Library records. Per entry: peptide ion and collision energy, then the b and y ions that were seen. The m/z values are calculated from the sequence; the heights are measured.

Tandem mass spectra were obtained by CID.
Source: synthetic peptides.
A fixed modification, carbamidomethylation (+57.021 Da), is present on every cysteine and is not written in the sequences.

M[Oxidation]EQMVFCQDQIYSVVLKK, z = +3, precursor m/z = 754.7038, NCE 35
277.085[7] (b2)
388.292[4] (y3)
405.144[15] (b3)
475.308[1] (y8++)
487.360[4] (y4)
536.184[9] (b4)
539.337[5] (y9++)
586.429[2] (y5)
596.850[3] (y10++)
635.253[16] (b5)
660.880[6] (y11++)
673.461[6] (y6)
740.895[26] (y12++)
782.321[5] (b6)
814.429[100] (y13++)
836.524[21] (y7)
863.963[55] (y14++)
929.484[71] (y15++)
942.352[1] (b7)
949.608[9] (y8)
993.513[69] (y16++)
1058.034[10] (y17++)
1077.667[4] (y9)
1185.437[2] (b9)
1192.694[2] (y10)
1313.496[2] (b10)

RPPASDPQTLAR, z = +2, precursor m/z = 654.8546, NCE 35
254.161[2] (b2)
475.738[1] (b9++)
509.283[1] (b5)
528.278[1] (y10++)
532.280[1] (b10++)
567.799[1] (b11++)
576.804[8] (y11++)
624.310[90] (b6)
685.399[100] (y6)
849.421[1] (b8)
1055.548[3] (y10)
1134.590[3] (b11)
1152.601[6] (y11)

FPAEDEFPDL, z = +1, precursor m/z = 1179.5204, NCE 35
344.182[4] (y3)
445.208[6] (b4)
491.250[8] (y4)
560.235[24] (b5)
689.278[40] (b6)
836.346[100] (b7)
864.362[2] (y7)
933.399[4] (b8)
1032.452[4] (y9)
1048.426[49] (b9)

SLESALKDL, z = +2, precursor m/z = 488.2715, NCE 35
201.123[61] (b2)
247.129[59] (y2)
330.166[28] (b3)
365.211[2] (b7++)
375.224[48] (y3)
388.213[11] (y7++)
417.198[15] (b4)
422.724[18] (b8++)
444.755[9] (y8++)
488.235[2] (b5)
559.345[21] (y5)
601.319[55] (b6)
646.377[71] (y6)
729.414[54] (b7)
775.420[100] (y7)
844.441[50] (b8)

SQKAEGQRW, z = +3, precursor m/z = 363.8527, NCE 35
181.103[5] (y2++)
205.097[4] (y1)
216.098[14] (b2)
272.640[6] (b5++)
273.643[5] (y4++)
301.151[1] (b6++)
338.164[1] (y5++)
344.193[6] (b3)
415.230[1] (b4)
437.730[100] (y7++)
443.230[10] (b8++)
489.257[5] (y3)
501.759[12] (y8++)
544.273[4] (b5)
546.278[14] (y4)

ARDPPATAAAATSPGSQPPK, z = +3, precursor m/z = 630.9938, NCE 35
244.166[3] (y2)
341.218[35] (y3)
343.172[2] (b3)
355.695[3] (y7++)
390.704[4] (b8++)
399.211[1] (y8++)
426.222[10] (b9++)
461.741[12] (b10++)
469.277[1] (y4)
485.254[2] (y10++)
497.259[13] (b11++)
520.772[1] (y11++)
547.783[32] (b12++)
556.309[2] (y5)
591.809[28] (y13++)
608.315[4] (b6)
613.330[19] (y6)
668.336[2] (b15++)
709.363[3] (b7)
710.383[52] (y7)
711.852[24] (b16++)
774.904[1] (y17++)
775.882[100] (b17++)
780.400[3] (b8)
797.415[18] (y8)
824.408[3] (b18++)
851.437[5] (b9)
872.934[2] (b19++)
898.463[13] (y9)
922.474[3] (b10)
969.500[4] (y10)

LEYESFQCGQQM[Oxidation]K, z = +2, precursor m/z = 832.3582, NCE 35
243.134[3] (b2)
294.148[10] (y2)
406.197[8] (b3)
422.207[16] (y3)
535.240[17] (b4)
550.265[8] (y4)
565.242[9] (y9++)
607.287[44] (y5)
622.272[11] (b5)
629.763[3] (y10++)
711.295[100] (y11++)
767.317[84] (y6)
769.340[21] (b6)
775.816[2] (y12++)
895.376[44] (y7)
897.399[27] (b7)
1042.444[35] (y8)
1057.430[19] (b8)
1114.451[7] (b9)
1129.476[78] (y9)
1242.510[24] (b10)
1258.519[20] (y10)
1370.568[13] (b11)
1421.582[8] (y11)
1517.604[13] (b12)

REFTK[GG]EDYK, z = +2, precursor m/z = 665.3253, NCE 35
286.151[1] (b2)
310.176[41] (y2)
425.203[5] (y3)
433.219[2] (b3)
534.267[3] (b4)
554.246[2] (y4)
592.273[4] (b8++)
776.405[4] (b5)
796.384[1] (y5)
897.431[1] (y6)
905.448[10] (b6)
1020.474[100] (b7)
1044.500[1] (y7)
1173.542[1] (y8)
1183.538[11] (b8)

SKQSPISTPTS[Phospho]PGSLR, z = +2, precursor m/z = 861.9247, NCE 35
288.203[3] (y2)
344.193[6] (b3)
375.235[4] (y3)
431.225[13] (b4)
432.257[3] (y4)
514.275[1] (b10++)
528.278[2] (b5)
529.309[100] (y5)
598.290[6] (y11++)
641.362[17] (b6)
646.816[4] (y12++)
674.811[2] (b13++)
690.332[1] (y13++)
696.308[10] (y6)
718.327[1] (b14++)
728.394[11] (b7)
754.361[4] (y14++)
774.869[1] (b15++)
797.355[10] (y7)
818.409[3] (y15++)
829.441[43] (b8)
894.408[47] (y8)
926.494[1] (b9)
995.456[13] (y9)
1027.542[5] (b10)
1082.488[17] (y10)
1194.540[21] (b11)
1195.572[11] (y11)
1292.625[28] (y12)
1348.614[2] (b13)
1379.657[10] (y13)
1435.646[1] (b14)
1548.731[2] (b15)

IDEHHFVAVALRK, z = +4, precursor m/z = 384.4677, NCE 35
229.118[3] (b2)
244.171[1] (y4++)
293.705[2] (y5++)
303.214[1] (y2)
329.224[3] (y6++)
347.550[6] (y9+++)
393.237[8] (y10+++)
416.298[3] (y3)
436.251[12] (y11+++)
439.711[2] (b7++)
452.292[2] (y8++)
463.586[4] (b12+++)
475.230[100] (b8++)
487.335[6] (y4)
520.822[3] (y9++)
524.764[2] (b9++)
586.404[2] (y5)
589.351[1] (y10++)
657.441[3] (y6)

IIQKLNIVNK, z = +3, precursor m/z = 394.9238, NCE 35
227.175[38] (b2)
355.234[2] (b3)
360.224[8] (y3)
414.769[15] (y7++)
461.808[4] (b8++)
473.308[2] (y4)
478.798[94] (y8++)
535.340[100] (y9++)
587.351[2] (y5)
700.435[2] (y6)

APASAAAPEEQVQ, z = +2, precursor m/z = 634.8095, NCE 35
240.134[1] (b3)
246.145[13] (y2)
327.166[2] (b4)
374.203[3] (y3)
398.203[3] (b5)
469.241[15] (b6)
503.246[7] (y4)
540.278[91] (b7)
729.341[100] (y6)
766.373[7] (b9)
800.378[17] (y7)
871.416[5] (y8)
895.416[7] (b10)
942.453[3] (y9)
1023.474[46] (b11)
1029.485[4] (y10)
1122.543[95] (b12)